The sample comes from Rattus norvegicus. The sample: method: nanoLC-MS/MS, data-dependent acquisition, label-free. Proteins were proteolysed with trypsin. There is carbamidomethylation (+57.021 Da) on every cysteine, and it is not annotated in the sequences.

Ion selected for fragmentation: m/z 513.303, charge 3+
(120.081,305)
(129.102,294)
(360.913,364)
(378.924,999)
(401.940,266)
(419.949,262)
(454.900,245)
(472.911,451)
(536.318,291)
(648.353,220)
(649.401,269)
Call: KIMGAFIQIITFR
Match confidence: 90%
Not ruled out: -
PTMs: none
Formula: C73H120N18O16S
Bond coverage: 3 of 12
From protein: Lactoperoxidase (Lpo, A0ABK0KX43)
Position in protein: 469-481
Species: Rattus norvegicus
Measured neutral mass: 1536.887 Da
Annotation: y4 (536.318) | y5 (649.401) | b6 (648.353) | F immonium (120.081)